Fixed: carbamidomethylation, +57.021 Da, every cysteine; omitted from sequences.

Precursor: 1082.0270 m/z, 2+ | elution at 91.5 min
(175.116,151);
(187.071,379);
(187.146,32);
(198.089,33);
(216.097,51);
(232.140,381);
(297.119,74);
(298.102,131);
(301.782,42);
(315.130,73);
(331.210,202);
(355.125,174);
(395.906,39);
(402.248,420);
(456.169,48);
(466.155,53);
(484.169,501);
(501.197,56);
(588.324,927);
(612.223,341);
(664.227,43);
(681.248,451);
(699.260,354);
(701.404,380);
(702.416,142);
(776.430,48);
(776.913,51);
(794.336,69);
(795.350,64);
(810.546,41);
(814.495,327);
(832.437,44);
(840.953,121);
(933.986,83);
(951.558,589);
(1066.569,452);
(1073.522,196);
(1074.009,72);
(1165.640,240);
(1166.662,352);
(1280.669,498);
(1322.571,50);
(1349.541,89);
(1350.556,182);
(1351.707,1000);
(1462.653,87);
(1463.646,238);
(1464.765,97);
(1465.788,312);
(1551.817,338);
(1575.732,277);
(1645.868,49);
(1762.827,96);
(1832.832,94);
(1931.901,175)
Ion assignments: 175.12 is y1; 187.07 is b2; 198.09 is QS-H2O internal; 216.10 is QS internal; 232.14 is y2; 297.12 is GE(-h2o)Q internal; 298.10 is b3-H2O; 331.21 is y3; 355.13 is b4-H2O; 402.25 is y4; 456.17 is a5; 466.16 is b5-H2O; 484.17 is b5; 588.32 is y5; 612.22 is b6; 681.25 is b7-H2O; 699.26 is b7; 701.40 is y6; 776.43 is y14++; 794.34 is b8-H2O; 814.50 is y7; 951.56 is y8; 1066.57 is y9; 1073.52 is precursor-NH3++; 1165.64 is y10; 1280.67 is y11; 1349.54 is b13; 1351.71 is y12; 1462.65 is b14; 1551.82 is y14; 1575.73 is b15; 1832.83 is b17; 1931.90 is b18
Top hit: EGEGE(-h2o)QSIADVDHLIWAVGR
How sure: tentative, 60%
Other contenders: EGE(-h2o)GEQSIADVDHLIWAVGR [doubtful, 20%]; E(-h2o)GEGEQSIADVDHLIWAVGR [doubtful, 5%]
Too few site-determining ions to place the modification firmly.
Protein match: Glutathione reductase (SMACR_04094, A0A8S8ZM05)
Species: Sordaria macrospora

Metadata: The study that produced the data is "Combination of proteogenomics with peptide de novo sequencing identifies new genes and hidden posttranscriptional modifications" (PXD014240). Organism of origin: Sordaria macrospora. Enzymatic digestion was performed using trypsin.